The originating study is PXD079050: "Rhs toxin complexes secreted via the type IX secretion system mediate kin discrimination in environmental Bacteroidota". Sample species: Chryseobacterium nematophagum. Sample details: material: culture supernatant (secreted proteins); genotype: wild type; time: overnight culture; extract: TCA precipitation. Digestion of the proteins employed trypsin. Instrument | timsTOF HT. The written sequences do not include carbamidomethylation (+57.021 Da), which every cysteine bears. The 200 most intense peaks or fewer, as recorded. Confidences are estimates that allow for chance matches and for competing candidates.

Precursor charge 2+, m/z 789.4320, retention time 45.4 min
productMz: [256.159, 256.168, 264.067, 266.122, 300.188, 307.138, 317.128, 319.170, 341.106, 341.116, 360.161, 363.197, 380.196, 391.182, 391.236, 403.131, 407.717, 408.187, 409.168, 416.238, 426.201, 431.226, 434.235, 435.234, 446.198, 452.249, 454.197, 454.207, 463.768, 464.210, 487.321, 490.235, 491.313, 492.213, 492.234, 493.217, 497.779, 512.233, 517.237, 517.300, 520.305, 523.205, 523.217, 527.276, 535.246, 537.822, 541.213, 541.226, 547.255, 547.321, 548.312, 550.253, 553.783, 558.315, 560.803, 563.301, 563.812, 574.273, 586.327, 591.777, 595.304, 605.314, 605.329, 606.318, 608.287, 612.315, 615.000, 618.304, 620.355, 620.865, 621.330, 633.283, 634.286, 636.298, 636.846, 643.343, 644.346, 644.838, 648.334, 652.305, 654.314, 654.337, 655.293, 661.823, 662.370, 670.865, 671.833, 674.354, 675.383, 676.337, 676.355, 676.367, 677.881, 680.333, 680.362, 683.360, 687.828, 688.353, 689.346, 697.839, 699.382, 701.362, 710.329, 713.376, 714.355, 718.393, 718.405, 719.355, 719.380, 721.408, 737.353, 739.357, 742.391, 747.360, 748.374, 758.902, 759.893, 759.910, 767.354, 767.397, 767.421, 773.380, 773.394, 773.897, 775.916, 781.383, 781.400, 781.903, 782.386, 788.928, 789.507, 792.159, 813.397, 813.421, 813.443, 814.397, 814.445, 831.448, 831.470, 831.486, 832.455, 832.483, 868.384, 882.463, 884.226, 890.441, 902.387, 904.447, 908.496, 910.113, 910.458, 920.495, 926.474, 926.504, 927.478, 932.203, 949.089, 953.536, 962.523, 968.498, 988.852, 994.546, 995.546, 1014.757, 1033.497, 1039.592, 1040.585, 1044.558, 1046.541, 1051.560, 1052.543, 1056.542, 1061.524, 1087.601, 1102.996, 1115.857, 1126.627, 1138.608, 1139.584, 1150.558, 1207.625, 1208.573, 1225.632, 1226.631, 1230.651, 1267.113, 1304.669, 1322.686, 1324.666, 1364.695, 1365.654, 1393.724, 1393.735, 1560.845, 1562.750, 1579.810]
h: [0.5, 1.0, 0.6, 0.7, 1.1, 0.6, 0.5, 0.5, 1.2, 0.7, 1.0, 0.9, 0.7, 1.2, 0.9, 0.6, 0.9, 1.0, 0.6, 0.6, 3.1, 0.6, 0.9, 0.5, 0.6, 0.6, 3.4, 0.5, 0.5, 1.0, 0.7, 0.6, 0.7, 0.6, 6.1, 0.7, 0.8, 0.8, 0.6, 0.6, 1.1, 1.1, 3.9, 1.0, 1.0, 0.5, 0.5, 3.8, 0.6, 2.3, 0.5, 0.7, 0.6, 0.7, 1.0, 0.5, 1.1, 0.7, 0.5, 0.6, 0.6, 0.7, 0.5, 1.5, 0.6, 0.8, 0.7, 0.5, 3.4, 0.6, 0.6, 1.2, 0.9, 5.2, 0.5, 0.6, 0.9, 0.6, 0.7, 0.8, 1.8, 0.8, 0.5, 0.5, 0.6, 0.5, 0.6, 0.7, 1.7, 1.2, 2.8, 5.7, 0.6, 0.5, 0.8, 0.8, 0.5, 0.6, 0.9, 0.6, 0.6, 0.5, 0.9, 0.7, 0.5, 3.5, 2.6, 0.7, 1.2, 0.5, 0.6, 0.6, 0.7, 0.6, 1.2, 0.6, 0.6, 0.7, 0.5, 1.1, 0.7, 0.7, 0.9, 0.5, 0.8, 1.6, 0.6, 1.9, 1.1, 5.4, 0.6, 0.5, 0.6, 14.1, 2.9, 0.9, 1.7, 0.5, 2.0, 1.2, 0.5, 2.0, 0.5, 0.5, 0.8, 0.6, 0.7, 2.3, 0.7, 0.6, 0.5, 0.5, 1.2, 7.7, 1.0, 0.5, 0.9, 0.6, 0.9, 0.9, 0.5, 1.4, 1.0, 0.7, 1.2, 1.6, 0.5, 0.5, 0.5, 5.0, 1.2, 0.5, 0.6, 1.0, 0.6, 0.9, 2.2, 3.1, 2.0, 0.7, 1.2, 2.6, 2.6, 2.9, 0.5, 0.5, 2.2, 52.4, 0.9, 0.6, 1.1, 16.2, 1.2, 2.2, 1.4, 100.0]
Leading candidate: ALAPSSGYLLITEDK (prob. 99%)
Formula: C71H116N16O24 | Calculated mass: 1576.8348 Da | Precursor mass error: +9.3 ppm | Matched intensity: 27% | Bond coverage: 11 of 14 | Protein match: DUF5689 domain-containing protein (D1632_03220, A0A3M7LE35) | Species: Chryseobacterium nematophagum | Precursor neutral mass: 1576.849 Da | Stretches of unproven order: A1-L2, E13-K15
Ions assigned: 391.182 y3; 492.234 y4; 605.314 y5; 718.393 y6; 831.486 y7; 416.238 y7++; 994.546 y8; 497.779 y8++; 1051.560 y9; 1138.608 y10; 1225.632 y11; 1322.686 y12; 1393.724 y13; 256.168 b3; 527.276 b6; 747.360 b8; 701.362 y6-NH3; 560.803 y10-H2O++; 1207.625 y11-H2O; 1304.669 y12-H2O; 688.353 y13-H2O++; 492.213 int PSSGY; 995.546 y8 M+1; 1226.631 y11 M+1